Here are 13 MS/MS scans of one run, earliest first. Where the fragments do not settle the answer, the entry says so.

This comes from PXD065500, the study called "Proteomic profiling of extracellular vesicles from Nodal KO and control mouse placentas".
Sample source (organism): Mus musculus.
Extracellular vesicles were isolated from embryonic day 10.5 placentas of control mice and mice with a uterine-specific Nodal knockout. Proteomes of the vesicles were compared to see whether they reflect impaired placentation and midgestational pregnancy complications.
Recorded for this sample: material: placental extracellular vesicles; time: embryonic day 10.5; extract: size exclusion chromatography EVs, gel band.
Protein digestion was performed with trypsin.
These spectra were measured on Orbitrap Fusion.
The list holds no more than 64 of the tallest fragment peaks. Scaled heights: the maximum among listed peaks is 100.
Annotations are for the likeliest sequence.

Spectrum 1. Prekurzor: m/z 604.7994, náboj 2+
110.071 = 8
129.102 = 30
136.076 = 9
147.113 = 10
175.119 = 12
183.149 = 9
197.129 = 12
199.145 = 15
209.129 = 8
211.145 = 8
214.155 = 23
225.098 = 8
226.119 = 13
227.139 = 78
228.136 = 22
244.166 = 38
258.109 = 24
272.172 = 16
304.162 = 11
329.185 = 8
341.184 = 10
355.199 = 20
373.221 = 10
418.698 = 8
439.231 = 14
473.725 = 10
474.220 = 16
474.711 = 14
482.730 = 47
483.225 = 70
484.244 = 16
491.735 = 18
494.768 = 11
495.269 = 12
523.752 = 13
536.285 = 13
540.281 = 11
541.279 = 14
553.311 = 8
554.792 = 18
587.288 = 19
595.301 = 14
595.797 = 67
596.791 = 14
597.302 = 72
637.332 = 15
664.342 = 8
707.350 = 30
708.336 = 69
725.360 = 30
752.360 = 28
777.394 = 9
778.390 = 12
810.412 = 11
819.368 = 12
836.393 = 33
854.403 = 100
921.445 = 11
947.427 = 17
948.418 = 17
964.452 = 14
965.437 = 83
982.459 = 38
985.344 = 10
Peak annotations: y1 (175.119) | y2 (272.172) | y3 (373.221) | y4 (536.285) | y5 (637.332) | y6 (752.360) | b3 (329.185) | b4-H2O (439.231) | a2 (214.155) | p-H2O(2+) (595.797) | immonium Y (136.076)
Candidates: {"QLSQN[Deamidated]TYTPR": "95%"}
Molecular formula: C51H81N15O19; Stretches of unproven order: Q1-S3

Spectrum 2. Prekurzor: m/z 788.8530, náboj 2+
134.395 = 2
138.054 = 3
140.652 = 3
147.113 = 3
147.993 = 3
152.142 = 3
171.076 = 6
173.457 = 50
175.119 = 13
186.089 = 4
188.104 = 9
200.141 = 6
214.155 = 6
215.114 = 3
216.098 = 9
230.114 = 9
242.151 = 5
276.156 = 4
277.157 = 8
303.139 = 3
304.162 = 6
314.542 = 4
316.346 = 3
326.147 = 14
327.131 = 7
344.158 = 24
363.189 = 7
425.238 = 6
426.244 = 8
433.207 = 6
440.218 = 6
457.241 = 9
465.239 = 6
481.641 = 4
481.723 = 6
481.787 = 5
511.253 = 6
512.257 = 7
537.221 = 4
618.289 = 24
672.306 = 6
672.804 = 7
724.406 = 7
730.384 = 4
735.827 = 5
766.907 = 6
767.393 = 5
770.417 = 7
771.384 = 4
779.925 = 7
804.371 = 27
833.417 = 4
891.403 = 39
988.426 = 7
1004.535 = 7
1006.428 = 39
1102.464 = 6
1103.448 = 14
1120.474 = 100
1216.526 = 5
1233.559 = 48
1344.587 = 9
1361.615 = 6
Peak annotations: y1 (175.119) | y2 (304.162) | y3 (433.207) | y5 (618.289) | y6 (804.371) | y7 (891.403) | y8 (1006.428) | y9 (1120.474) | y10 (1233.559) | y11 (1361.615) | b2 (216.098) | b3 (344.158) | b4 (457.241) | y8-H2O (988.426) | y9-H2O (1102.464) | y9-NH3 (1103.448) | y10-NH3 (1216.526) | y11-NH3 (1344.587) | y11-H2O(2+) (672.306) | y11-NH3(2+) (672.804) | b3-H2O (326.147) | b3-NH3 (327.131) | b4-NH3 (440.218) | a2 (188.104) | internal GQ (186.089) | internal QI-CO (214.155) | internal TQ (230.114) | internal QI (242.151)
Candidates: {"NTQINN[Deamidated]SWGQEER": "40%", "none of these": "60%"}

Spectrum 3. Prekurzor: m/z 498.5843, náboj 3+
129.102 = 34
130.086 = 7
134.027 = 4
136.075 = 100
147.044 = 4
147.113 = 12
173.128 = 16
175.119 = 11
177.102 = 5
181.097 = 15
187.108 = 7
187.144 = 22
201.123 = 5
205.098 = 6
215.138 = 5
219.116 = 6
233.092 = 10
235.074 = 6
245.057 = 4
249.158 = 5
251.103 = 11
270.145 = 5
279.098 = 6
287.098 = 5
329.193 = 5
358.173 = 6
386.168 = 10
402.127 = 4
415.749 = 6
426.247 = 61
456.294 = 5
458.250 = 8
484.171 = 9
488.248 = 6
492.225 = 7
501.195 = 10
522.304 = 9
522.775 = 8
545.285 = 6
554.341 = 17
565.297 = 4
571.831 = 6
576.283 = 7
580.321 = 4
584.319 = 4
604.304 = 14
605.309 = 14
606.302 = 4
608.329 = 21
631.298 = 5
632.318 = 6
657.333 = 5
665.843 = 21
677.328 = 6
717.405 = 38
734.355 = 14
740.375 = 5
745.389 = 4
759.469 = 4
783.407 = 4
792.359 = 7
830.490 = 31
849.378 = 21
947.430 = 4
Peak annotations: y1 (175.119) | y3 (329.193) | y4 (426.247) | y5 (554.341) | y6 (717.405) | y7 (830.490) | y7(2+) (415.749) | y9(2+) (522.304) | y11(2+) (608.329) | y12(2+) (665.843) | b2 (279.098) | y12-NH3(2+) (657.333) | a2 (251.103) | internal GDN (287.098) | internal GDNV (386.168) | internal N[Deamidated]GDN (402.127) | immonium Y (136.075)
Candidates: {"YN[Deamidated]GDNVIYKPPGR": "99%"}
Molecular formula: C67H100N18O21; Stretches of unproven order: G3-D4, N5-V6, P11-G12

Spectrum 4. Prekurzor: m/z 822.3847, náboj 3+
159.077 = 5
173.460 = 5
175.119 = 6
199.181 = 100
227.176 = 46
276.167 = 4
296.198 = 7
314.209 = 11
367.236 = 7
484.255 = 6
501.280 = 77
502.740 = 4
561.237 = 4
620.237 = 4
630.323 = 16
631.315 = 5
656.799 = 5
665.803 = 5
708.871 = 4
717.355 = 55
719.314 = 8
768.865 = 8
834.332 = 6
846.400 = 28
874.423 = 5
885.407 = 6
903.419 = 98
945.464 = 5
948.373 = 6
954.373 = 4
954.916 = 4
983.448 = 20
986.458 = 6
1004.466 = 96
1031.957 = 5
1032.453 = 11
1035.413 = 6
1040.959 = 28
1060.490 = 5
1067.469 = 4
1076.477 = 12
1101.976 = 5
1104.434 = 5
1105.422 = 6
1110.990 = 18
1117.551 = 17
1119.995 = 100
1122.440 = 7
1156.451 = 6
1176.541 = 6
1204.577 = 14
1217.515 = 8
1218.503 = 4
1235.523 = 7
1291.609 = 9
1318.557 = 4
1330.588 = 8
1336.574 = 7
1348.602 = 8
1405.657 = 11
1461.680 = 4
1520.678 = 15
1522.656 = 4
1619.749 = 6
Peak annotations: y1 (175.119) | y2 (276.167) | y4 (501.280) | y5 (630.323) | y6 (717.355) | y8 (903.419) | y9 (1004.466) | y9(2+) (502.740) | y10 (1117.551) | y11 (1204.577) | y12 (1291.609) | y13 (1405.657) | y14 (1520.678) | y16(2+) (874.423) | y18(2+) (983.448) | y19(2+) (1040.959) | y20(2+) (1076.477) | y21(2+) (1119.995) | y22(2+) (1176.541) | b2 (227.176) | b3 (314.209) | b8 (846.400) | b9 (945.464) | b10 (1060.490) | b13 (1348.602) | b14 (1461.680) | b16 (1619.749) | y4-NH3 (484.255) | y8-H2O (885.407) | y9-H2O (986.458) | y19-H2O(2+) (1031.957) | y19-NH3(2+) (1032.453) | y20-H2O(2+) (1067.469) | y21-H2O(2+) (1110.990) | b3-H2O (296.198) | b4-H2O (367.236) | b13-H2O (1330.588) | b13-H2O(2+) (665.803) | a2 (199.181) | internal SA (159.077)
Candidates: {"IISAN[+0.9840]GC[+58.0055]KVDNSSLTGESEPQTR": "90%"}

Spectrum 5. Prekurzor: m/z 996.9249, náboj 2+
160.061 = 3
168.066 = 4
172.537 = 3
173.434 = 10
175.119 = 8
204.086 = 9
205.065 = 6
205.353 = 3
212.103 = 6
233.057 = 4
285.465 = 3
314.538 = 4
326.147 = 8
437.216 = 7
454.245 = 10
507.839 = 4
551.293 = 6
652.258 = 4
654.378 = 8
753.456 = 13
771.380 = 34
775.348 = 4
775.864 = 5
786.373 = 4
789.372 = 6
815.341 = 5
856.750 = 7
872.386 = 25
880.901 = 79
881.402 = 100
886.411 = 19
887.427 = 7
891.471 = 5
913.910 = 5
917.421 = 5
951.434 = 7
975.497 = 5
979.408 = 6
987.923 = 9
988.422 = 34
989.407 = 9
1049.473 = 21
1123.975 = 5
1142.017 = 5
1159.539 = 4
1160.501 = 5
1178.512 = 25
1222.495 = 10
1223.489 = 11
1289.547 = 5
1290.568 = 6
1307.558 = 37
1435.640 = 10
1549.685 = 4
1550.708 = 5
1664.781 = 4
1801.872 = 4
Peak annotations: y1 (175.119) | y5 (551.293) | y7 (771.380) | y8 (886.411) | y9 (1049.473) | y10 (1178.512) | y11 (1307.558) | y12 (1435.640) | y13 (1549.685) | y13(2+) (775.348) | y15(2+) (880.901) | b2 (233.057) | b7 (815.341) | b10 (1222.495) | y10-H2O (1160.501) | y11-H2O (1289.547) | y15-NH3(2+) (872.386) | a2 (205.065) | p-H2O(2+) (987.923) | p-NH3(2+) (988.422) | internal PN (212.103) | internal PNN (326.147) | internal PNNK (454.245) | y15(2+) isotope (881.402) | y8 isotope (887.427) | b10 isotope (1223.489) | y11-H2O isotope (1290.568) | y13 isotope (1550.708)
Candidates: {"C[+58.0055]APNNKEEYN[+0.9840]GYTGAFR": "90%"}

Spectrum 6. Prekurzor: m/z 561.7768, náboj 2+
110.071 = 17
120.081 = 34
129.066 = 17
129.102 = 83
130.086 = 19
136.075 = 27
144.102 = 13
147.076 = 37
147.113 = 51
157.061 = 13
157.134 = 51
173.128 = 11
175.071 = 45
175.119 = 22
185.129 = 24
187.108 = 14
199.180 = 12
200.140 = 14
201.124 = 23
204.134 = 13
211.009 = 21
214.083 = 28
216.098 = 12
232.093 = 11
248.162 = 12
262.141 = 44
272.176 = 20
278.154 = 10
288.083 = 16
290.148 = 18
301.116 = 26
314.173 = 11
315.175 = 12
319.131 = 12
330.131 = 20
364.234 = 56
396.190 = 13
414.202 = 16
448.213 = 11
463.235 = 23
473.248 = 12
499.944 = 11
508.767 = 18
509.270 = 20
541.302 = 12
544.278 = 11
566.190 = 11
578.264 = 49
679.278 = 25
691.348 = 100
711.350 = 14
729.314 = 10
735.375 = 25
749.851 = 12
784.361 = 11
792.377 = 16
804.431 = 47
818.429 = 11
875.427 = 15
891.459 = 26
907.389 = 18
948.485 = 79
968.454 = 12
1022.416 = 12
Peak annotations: y1 (147.113) | y2 (278.154) | y4 (463.235) | y5 (578.264) | y6 (691.348) | y7 (804.431) | y8 (891.459) | y9 (948.485) | b2 (175.071) | b3 (232.093) | y1-H2O (129.102) | y1-NH3 (130.086) | b2-H2O (157.061) | b3-H2O (214.083) | b4-H2O (301.116) | b5-H2O (414.202) | a2 (147.076) | internal SL-CO (173.128) | internal SL (201.124)
Candidates: {"SSGSLLN[Deamidated]NAMK": "95%"}
Molecular formula: C45H79N13O18S; Stretches of unproven order: N8-A9

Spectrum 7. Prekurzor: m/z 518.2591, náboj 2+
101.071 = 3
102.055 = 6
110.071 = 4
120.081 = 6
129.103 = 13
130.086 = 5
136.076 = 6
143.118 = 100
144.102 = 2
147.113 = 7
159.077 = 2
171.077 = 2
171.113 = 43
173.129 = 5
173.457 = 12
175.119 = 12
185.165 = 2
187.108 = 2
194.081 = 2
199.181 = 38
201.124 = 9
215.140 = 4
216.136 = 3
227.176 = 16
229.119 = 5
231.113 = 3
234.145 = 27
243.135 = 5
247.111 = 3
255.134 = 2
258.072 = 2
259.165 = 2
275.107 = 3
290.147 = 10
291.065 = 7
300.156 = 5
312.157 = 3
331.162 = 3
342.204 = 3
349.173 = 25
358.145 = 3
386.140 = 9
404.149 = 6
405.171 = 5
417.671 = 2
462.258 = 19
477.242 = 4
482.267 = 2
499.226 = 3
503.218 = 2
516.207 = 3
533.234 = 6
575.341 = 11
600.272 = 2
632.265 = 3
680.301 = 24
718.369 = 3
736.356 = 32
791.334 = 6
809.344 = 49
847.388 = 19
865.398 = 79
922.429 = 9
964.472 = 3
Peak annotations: y1 (175.119) | y2 (290.147) | y3 (405.171) | y4 (533.234) | y5 (680.301) | y6 (809.344) | y7 (922.429) | b2 (227.176) | y4-NH3 (516.207) | y6-H2O (791.334) | a2 (199.181) | immonium Q (101.071) | immonium E (102.055) | immonium F (120.081)
Candidates: {"LLEFQN[Deamidated]DR": "95%"}
Molecular formula: C45H70N12O16; Stretches of unproven order: none

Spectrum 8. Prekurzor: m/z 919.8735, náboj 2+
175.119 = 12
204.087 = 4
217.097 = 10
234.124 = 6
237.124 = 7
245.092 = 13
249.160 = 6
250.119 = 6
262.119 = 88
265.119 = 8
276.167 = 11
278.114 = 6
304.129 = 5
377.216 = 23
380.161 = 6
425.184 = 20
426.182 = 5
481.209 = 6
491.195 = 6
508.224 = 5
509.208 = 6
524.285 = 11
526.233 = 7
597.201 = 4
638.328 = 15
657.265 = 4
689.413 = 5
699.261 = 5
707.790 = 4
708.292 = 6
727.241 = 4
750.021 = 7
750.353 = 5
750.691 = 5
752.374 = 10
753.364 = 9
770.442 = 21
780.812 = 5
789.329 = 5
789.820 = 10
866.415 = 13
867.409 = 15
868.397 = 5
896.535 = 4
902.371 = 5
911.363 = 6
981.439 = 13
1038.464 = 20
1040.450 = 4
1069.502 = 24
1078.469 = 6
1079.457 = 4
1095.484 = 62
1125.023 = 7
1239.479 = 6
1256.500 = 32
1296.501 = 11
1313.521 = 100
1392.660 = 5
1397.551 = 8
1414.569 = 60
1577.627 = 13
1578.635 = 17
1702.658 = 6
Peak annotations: y1 (175.119) | y2 (276.167) | y3 (377.216) | y4 (524.285) | y5 (638.328) | y6 (752.374) | y7 (866.415) | y8 (981.439) | y9 (1038.464) | y10 (1095.484) | y11 (1256.500) | y12 (1313.521) | y12(2+) (657.265) | y13 (1414.569) | y13(2+) (707.790) | y14 (1577.627) | y14(2+) (789.329) | b2 (262.119) | b3 (425.184) | b4 (526.233) | y10-NH3 (1078.469) | y11-NH3 (1239.479) | y12-NH3 (1296.501) | y13-NH3 (1397.551) | y14-NH3(2+) (780.812) | b2-NH3 (245.092) | b4-H2O (508.224) | b4-NH3 (509.208) | b6-NH3 (727.241) | a2 (234.124) | p-NH3(2+) (911.363) | internal YT-CO (237.124) | internal NY-CO (250.119) | internal YT (265.119) | internal NY (278.114) | b3 isotope (426.182) | y13(2+) isotope (708.292) | y14(2+) isotope (789.820) | y10-NH3 isotope (1079.457) | y14 isotope (1578.635)
Candidates: {"FNYTGC[+58.0055]GGN[+0.9840]NNNFTTR": "50%", "FNYTGC[+58.0055]GGNNN[+0.9840]NFTTR": "25%", "FNYTGC[+58.0055]GGNN[+0.9840]NNFTTR": "15%"}

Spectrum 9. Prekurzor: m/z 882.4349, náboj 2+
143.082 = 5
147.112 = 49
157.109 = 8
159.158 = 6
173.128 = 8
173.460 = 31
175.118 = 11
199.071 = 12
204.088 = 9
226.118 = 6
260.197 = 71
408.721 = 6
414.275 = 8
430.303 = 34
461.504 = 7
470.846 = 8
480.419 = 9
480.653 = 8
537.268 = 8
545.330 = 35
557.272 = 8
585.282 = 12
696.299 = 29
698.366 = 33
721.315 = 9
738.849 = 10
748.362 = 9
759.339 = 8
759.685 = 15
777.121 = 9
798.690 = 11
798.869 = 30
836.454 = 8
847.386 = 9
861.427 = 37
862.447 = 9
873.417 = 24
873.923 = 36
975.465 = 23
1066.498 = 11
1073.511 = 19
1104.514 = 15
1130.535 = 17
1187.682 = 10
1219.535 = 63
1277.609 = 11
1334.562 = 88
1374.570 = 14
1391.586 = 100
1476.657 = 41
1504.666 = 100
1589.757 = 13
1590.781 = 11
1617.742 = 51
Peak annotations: y1 (147.112) | y2 (260.197) | y4 (430.303) | y5 (545.330) | y9 (1066.498) | b5 (585.282) | b6 (698.366) | b7 (861.427) | b8 (975.465) | b9 (1104.514) | b10 (1219.535) | b11 (1334.562) | b12 (1391.586) | b12(2+) (696.299) | b13 (1504.666) | b14 (1617.742) | y14-H2O (1589.757) | b12-NH3 (1374.570) | a13 (1476.657) | p-H2O(2+) (873.417) | p-NH3(2+) (873.923) | y14-H2O isotope (1590.781)
Candidates: {"RGPC[+58.0055]IIYNEDN[+0.9840]GIIK": "90%"}

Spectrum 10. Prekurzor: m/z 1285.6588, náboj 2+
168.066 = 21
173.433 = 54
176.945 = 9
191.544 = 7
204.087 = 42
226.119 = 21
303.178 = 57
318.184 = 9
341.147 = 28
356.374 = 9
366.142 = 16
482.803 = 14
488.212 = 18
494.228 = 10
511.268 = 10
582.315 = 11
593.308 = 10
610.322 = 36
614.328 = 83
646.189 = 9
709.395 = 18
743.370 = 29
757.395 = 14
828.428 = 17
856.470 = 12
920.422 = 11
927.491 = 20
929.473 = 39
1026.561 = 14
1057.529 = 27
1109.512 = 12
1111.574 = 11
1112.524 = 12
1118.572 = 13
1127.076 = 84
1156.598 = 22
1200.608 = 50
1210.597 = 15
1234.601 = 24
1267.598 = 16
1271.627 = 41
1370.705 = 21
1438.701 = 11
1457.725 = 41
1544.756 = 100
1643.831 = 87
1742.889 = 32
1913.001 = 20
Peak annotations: y2 (303.178) | y5 (614.328) | y6 (743.370) | y8 (929.473) | y9 (1057.529) | y10 (1156.598) | y11 (1271.627) | y12 (1370.705) | y13 (1457.725) | y14 (1544.756) | y15 (1643.831) | y16 (1742.889) | y18 (1913.001) | y21(2+) (1127.076) | b3 (318.184) | b8 (828.428) | b9 (927.491) | b10 (1026.561) | y21-NH3(2+) (1118.572) | internal PQ (226.119) | internal PQN[Deamidated] (341.147) | internal FPQN[Deamidated] (488.212) | internal PQN[Deamidated]GLV (610.322)
Candidates: {"AVFPQN[Deamidated]GLVVSSVDVQSVEPVDQR": "95%"}
Molecular formula: C112H180N30O39; Stretches of unproven order: A1-F3, P4-N6, G7-L8, S17-V18, P20-D22, Q23-R24

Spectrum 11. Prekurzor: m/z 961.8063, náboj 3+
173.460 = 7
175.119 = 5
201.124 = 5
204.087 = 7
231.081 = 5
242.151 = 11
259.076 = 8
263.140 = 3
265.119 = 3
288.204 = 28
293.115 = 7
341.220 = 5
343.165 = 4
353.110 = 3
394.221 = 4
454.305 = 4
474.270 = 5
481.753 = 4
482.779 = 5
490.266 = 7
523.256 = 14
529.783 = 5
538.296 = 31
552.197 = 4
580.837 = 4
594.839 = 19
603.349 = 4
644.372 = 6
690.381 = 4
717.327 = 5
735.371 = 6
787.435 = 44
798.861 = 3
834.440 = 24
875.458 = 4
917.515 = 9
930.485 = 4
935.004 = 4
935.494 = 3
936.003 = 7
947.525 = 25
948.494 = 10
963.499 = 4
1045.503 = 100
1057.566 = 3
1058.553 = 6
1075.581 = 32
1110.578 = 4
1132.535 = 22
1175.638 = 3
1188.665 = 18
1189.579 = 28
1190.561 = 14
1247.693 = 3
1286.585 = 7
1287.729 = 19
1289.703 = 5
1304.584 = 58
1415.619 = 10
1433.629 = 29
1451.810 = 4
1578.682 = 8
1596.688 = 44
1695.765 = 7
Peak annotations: y1 (175.119) | y2 (288.204) | y4 (490.266) | y5 (603.349) | y6 (690.381) | y7 (787.435) | y7(2+) (394.221) | y9 (1045.503) | y9(2+) (523.256) | y10 (1132.535) | y12 (1304.584) | y13 (1433.629) | y14 (1596.688) | y15 (1695.765) | b2 (201.124) | b6 (735.371) | b7 (834.440) | b8 (947.525) | b8(2+) (474.270) | b9 (1075.581) | b9(2+) (538.296) | b10 (1188.665) | b10(2+) (594.839) | b11 (1287.729) | b11(2+) (644.372) | y12-H2O (1286.585) | y13-H2O (1415.619) | y14-H2O (1578.682) | b9-H2O (1057.566) | b9-NH3 (1058.553) | b9-NH3(2+) (529.783) | internal PC[+58.0055]-CO (231.081) | internal LQ (242.151) | internal PC[+58.0055] (259.076) | internal VY (263.140) | internal YE-CO (265.119) | internal YE (293.115) | internal QVL (341.220) | internal DQV (343.165) | internal VLQL (454.305)
Candidates: {"LSYKDQVLQLVYEN[+0.9840]GSPC[+58.0055]PSLSDLR": "90%"}

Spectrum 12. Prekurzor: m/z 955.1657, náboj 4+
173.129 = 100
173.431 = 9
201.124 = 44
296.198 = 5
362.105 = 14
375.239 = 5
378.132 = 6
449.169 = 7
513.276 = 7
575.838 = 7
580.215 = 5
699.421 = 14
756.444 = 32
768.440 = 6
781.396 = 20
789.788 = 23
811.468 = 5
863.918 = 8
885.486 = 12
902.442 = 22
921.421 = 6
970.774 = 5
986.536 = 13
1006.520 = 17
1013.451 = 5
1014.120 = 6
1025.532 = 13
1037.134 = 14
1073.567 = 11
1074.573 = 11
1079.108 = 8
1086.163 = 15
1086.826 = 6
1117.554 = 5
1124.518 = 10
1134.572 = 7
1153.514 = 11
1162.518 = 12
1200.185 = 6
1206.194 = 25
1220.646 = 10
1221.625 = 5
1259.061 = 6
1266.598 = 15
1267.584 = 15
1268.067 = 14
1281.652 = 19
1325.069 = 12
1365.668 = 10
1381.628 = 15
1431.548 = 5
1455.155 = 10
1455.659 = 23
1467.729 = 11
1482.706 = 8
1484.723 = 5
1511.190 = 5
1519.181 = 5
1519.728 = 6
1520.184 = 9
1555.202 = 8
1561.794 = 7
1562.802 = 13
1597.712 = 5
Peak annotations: y3 (375.239) | y6 (699.421) | y7 (756.444) | y8 (885.486) | y9 (986.536) | y10 (1073.567) | y11 (1220.646) | y13 (1482.706) | y14 (1597.712) | y23(2+) (1325.069) | y24(3+) (921.421) | y25(2+) (1455.155) | y26(2+) (1519.181) | y30(3+) (1162.518) | y31(3+) (1206.194) | b2 (201.124) | y22-NH3(2+) (1259.061) | a2 (173.129) | internal MDD (362.105) | internal DDF (378.132) | internal DDFA (449.169) | y10 isotope (1074.573) | y25(2+) isotope (1455.659)
Candidates: {"TVMDDFAQFLDTC[+58.0055]C[+58.0055]KAADKDTC[+58.0055]FSTEGPNLVTR as its M+1 isotope": "90%"}

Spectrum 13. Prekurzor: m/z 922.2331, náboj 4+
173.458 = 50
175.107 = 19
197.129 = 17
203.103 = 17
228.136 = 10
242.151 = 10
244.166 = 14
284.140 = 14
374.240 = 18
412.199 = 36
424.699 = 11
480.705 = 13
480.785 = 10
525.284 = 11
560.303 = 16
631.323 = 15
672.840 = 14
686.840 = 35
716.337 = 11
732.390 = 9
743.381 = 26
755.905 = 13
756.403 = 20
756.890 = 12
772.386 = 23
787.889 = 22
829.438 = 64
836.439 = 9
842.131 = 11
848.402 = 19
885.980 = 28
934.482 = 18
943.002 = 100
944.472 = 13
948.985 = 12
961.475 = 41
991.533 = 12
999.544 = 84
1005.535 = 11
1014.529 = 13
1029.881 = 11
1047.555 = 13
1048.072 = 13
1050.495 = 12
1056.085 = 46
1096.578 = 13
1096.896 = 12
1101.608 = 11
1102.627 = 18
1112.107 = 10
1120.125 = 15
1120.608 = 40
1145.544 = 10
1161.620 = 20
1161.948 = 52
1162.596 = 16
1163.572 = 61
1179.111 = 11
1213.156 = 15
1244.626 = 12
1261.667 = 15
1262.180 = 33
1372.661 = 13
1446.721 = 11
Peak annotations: y3 (374.240) | y5 (560.303) | y7 (772.386) | y13(2+) (755.905) | y14(2+) (829.438) | y15(2+) (885.980) | y16(2+) (943.002) | y17(2+) (999.544) | y18(2+) (1056.085) | y19(2+) (1120.125) | y20(2+) (1213.156) | y30(3+) (1161.620) | b2 (203.103) | b10 (1050.495) | b11 (1163.572) | b14(2+) (787.889) | b18(2+) (1014.529) | y16-NH3(2+) (934.482) | b17-H2O(2+) (948.985) | b18-H2O(2+) (1005.535) | a2 (175.107) | internal PV (197.129) | internal LN (228.136) | internal QL (242.151) | internal PW (284.140) | internal PWQ (412.199) | internal LPWQ (525.284) | y13(2+) isotope (756.403) | y19(2+) isotope (1120.608) | y30(3+) isotope (1161.948)
Candidates: {"TTPVIDGHNDLPWQLLNLFNNQLLRPDADLNK as its M+1 isotope": "85%", "none of these": "15%"}
Molecular formula: C165H258N46O50; Stretches of unproven order: P3-D10, N20-R25, P26-D27, A28-D29, L30-K32